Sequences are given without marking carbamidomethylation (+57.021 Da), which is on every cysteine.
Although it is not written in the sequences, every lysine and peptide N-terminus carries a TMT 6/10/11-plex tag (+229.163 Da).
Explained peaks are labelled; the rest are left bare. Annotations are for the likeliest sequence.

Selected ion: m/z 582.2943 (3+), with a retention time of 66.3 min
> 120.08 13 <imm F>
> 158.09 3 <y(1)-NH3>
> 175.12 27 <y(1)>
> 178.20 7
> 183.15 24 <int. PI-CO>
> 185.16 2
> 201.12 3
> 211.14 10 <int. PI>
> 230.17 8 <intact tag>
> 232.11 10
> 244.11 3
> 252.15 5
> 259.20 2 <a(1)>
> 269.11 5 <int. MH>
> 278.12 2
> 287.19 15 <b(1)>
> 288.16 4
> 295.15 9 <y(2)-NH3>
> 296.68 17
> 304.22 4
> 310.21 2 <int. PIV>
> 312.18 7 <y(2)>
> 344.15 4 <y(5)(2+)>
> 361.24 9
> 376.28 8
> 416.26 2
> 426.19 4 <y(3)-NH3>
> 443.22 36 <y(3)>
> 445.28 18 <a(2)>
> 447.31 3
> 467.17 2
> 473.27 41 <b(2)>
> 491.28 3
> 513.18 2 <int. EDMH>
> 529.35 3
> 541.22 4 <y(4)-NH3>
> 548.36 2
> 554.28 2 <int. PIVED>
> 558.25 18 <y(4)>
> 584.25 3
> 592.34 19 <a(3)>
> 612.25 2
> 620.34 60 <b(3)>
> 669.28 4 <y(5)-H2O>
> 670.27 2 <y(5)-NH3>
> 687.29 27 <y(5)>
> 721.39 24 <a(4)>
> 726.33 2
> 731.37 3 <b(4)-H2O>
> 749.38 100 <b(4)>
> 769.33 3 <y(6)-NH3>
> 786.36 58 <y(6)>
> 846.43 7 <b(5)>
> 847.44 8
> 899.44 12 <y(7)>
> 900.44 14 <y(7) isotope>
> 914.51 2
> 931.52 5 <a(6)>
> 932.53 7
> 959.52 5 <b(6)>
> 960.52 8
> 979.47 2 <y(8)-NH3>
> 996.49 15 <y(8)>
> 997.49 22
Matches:
1) GWFEPIVEDMHR [almost certain]
Modified residues: only the fixed ones | Formula: C77[13C]4H118N19[15N]O21S | Monoisotopic mass: 1743.8606 Da | Precursor error: +0.3 ppm | Intensity explained: 81% | Protein: Apolipoprotein E (Apoe, P08226) | Observed mass: 1743.861 Da | Residues the ladder does not order: none

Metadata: The sample was prepared from Mus musculus. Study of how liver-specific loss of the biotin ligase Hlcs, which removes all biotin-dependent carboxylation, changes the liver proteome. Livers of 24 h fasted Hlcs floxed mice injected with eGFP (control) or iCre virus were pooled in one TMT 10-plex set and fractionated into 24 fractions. The digesting enzyme was trypsin. Run on Orbitrap Fusion Lumos, fragmented with HCD.